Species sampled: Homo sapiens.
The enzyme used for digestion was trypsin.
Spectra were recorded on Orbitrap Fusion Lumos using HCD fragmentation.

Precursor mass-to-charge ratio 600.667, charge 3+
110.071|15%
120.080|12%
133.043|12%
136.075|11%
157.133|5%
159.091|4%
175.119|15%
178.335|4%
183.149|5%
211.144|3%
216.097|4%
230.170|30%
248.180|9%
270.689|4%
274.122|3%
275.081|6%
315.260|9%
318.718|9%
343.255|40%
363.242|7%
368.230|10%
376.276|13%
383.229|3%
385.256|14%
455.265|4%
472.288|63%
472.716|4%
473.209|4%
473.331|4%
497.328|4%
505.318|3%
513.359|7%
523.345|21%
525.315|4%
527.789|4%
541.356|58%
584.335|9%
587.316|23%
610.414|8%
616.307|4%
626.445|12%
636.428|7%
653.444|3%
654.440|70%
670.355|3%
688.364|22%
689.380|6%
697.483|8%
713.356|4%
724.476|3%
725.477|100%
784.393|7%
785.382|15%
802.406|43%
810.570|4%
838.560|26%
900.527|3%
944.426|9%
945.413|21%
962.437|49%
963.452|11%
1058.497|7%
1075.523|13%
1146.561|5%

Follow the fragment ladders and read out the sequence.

Converting the precursor at m/z 600.667 (3+) to neutral mass gives 1798.979 Da.

y ions, from the C-terminus, starting at water plus a proton (19.018):
y1 175.119: +156.101 = R
y3 385.256: +210.137 = tentatively L/I + P, order unknown
y4 472.288: +87.032 = S
y5 587.316: +115.028 = D
y6 688.364: +101.048 = T
y7 802.406: +114.042 = N
y8 962.437: +160.031 = C(+57.02)
y9 1075.523: +113.086 = L/I
y10 1146.561: +71.038 = A
From the final y ion to the full peptide (MH+): 653.43 = a gap, not read here

b ions, from the N-terminus, starting at a proton (1.007):
b1 343.255: +342.248 = L/I with the terminal +229.16
b3 541.356: +198.101 = tentatively P + T, order unknown
b4 654.440: +113.084 = L/I
b5 725.477: +71.037 = A
b6 838.560: +113.083 = L/I

What the steps support is (tmt)-L[gap 198.101]LALC(cam)NTDS[gap 210.137]R; they leave the rest open. Read L as L or I.

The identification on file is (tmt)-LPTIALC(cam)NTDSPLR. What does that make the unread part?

The gap of 198.101 is PT, calculated 198.100.
The gap of 210.137 is PL, calculated 210.137.
The peptide's calculated mass is 1798.981 Da.

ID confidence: 0.99
Assignments:
* 175.119 = y1
* 385.256 = y3
* 472.288 = y4
* 587.316 = y5
* 688.364 = y6
* 802.406 = y7
* 962.437 = y8
* 1075.523 = y9
* 1146.561 = y10
* 343.255 = b1
* 541.356 = b3
* 654.440 = b4
* 725.477 = b5
* 838.560 = b6
* 368.230 = y3-17
* 455.265 = y4-17
* 670.355 = y6-18
* 784.393 = y7-18
* 785.382 = y7-17
* 944.426 = y8-18
* 945.413 = y8-17
* 472.716 = y8-18^2
* 473.209 = y8-17^2
* 1058.497 = y9-17
* 523.345 = b3-18
* 636.428 = b4-18
* 315.260 = a1
* 513.359 = a3
* 626.445 = a4
* 697.483 = a5
* 810.570 = a6
* 183.149 = int PL-28
* 211.144 = int PL
* 216.097 = int NT
* 274.122 = int LC(cam)
* 275.081 = int C(cam)N
* 383.229 = int PTIA
* 133.043 = imm C(cam)
* 230.170 = intact tag